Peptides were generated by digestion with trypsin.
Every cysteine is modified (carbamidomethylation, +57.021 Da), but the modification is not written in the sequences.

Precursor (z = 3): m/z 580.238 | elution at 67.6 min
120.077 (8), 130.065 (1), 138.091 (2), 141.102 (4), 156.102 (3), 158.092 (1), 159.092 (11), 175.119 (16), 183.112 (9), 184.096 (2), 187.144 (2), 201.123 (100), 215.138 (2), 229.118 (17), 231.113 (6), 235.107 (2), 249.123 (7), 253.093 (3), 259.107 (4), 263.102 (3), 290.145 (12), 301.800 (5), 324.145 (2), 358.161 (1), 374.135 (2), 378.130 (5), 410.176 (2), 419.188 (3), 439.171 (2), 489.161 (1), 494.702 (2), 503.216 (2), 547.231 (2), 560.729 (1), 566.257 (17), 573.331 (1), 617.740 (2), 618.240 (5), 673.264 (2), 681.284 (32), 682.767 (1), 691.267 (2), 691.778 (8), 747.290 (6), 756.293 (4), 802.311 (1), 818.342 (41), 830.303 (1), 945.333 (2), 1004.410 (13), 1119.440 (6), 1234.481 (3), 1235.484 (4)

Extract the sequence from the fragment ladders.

The precursor has m/z 580.238 and charge 3+, which gives a neutral mass of 1737.692 Da.

The y series goes from the C-terminus, and its starting value is water plus a proton (19.018):
y1 175.119: +156.101 = R
y2 290.145: +115.026 = D
y3 419.188: +129.043 = E
y4 566.257: +147.069 = F
y5 681.284: +115.027 = D
y6 818.342: +137.058 = H
y8 1119.440: +301.098 = a gap consistent with D + W
y9 1234.481: +115.041 = D
Whole peptide (MH+) minus the last y ion: 504.22 = an open gap

Reading from the N-terminal end, the b series starts at a proton (1.007):
b2 229.118: +228.111 = a gap consistent with D + L/I, or E + V, or M + P
b3 358.161: +129.043 = E

Across the two ladders, b 358.161 to the complement of y 1234.481: 147.06 = F

The steps fix [228.111]EFD[301.098]HDFEDR, where a mass stands for residues that they leave open.

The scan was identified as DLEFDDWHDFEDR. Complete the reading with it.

DL weighs 228.111, for the gap of 228.111.
DW weighs 301.106, for the gap of 301.098.
Peptide mass: 1737.691 Da (calculated).

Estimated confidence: 0.99
Matched peaks:
175.119 → y1
290.145 → y2
419.188 → y3
566.257 → y4
681.284 → y5
818.342 → y6
1119.440 → y8
1234.481 → y9
617.740 → y9++
229.118 → b2
358.161 → b3
158.092 → y1-NH3
682.767 → y10-NH3++
201.123 → a2
235.107 → FD-CO internal
253.093 → HD internal
263.102 → FD internal
324.145 → WH internal
378.130 → FDD internal
439.171 → DWH internal
159.092 → imm W
1235.484 → y9 iso1